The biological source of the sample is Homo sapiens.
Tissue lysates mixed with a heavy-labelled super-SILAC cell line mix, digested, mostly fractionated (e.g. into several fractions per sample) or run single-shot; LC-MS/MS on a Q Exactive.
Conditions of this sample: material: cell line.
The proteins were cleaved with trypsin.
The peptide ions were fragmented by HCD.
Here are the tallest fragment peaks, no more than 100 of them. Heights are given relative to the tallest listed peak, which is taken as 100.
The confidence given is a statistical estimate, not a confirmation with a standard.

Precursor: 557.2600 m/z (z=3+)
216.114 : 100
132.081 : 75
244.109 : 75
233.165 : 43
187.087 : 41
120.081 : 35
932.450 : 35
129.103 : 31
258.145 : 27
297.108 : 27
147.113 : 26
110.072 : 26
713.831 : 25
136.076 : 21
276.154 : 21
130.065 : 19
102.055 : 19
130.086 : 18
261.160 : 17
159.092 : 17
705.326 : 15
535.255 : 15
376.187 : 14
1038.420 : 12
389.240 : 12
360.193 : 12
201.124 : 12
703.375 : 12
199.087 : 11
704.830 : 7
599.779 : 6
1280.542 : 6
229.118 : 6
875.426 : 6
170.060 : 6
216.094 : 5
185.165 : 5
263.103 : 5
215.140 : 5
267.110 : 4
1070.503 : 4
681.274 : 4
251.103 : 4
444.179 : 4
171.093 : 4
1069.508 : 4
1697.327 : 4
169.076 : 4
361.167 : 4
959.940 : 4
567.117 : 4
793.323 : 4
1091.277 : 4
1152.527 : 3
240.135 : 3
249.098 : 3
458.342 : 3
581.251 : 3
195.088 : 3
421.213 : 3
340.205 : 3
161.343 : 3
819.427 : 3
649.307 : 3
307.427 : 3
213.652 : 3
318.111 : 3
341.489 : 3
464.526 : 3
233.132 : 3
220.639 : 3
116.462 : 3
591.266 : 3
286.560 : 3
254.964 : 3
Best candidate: GWEVEHGGN(+0.98)GWAIEK
Confidence: 98%
Other contenders: none in contention
Chemical formula: C75H104N20O24
Error: +3.0 ppm
Backbone bonds with an ion: 10 of 14
Protein match: F-box only protein 17 (FBXO17, Q96EF6)
Residues: 121-135
Protein's organism: Homo sapiens
Precursor neutral mass: 1668.758 Da
What each peak is:
y1 147.113
y2 276.154
y3 389.240
y6 703.375
y8 875.426
y9 932.450
y10 1069.508
y10^2+ 535.255
y11^2+ 599.779
y12^2+ 649.307
y13^2+ 713.831
b2 244.109
y1-H2O 129.103
y1-NH3 130.086
y2-H2O 258.145
y11-NH3^2+ 591.266
y13-H2O^2+ 704.830
y13-NH3^2+ 705.326
a2 216.114
int HG 195.088
int EV-CO 201.124
int EV 229.118
int EH-H2O 249.098
int EH 267.110
E immonium 102.055
H immonium 110.072
W immonium 159.092
y10 13C 1070.503